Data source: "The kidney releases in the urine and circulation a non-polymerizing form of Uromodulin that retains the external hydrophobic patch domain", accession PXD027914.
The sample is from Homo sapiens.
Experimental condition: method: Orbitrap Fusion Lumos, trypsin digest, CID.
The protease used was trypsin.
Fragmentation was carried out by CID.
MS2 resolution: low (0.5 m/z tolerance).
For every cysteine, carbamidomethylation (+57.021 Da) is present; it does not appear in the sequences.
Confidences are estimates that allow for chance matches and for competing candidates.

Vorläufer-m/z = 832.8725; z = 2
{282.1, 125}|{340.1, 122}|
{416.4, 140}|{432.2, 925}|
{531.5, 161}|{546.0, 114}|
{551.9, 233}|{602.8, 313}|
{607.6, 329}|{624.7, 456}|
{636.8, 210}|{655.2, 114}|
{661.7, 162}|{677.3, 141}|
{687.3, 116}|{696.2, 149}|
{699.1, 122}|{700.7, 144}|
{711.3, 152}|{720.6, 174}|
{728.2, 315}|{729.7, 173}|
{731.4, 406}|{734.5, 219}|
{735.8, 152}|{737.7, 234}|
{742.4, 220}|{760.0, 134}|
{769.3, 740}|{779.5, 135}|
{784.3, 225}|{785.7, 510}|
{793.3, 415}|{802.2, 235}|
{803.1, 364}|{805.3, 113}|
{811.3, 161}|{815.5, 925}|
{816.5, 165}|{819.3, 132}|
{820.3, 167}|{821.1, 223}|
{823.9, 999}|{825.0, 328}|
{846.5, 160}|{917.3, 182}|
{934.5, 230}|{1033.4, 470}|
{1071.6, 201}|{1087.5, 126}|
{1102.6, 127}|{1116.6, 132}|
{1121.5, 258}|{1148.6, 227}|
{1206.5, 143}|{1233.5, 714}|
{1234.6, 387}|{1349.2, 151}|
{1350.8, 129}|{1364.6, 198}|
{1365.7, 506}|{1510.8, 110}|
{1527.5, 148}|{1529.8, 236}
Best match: HYTN[Deamidated]SSQDVTVPCR
Reliability: 85%
Other possibilities: HYTNSSQ[Deamidated]DVTVPCR (10%)
The peaks do not settle the modification site.
Formula: C68H105N21O26S
Calculated mass: 1663.7260 Da
Mass error: +2.6 ppm
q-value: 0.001
Residues whose order the peaks leave open: H1-Y2, T3-N4, S6-Q7, T10-V11, P12-R14
Marked peaks under the best match: y3 432.2 | y9++ 531.5 | y6 731.4 | b7-NH3 802.2 | b7 819.3 | p-H2O++ 823.9 | y7 846.5 | b8-NH3 917.3 | b9 1033.4 | b10-H2O 1116.6 | y10 1148.6 | b11 1233.5 | b11 isotope 1234.6 | y12 1364.6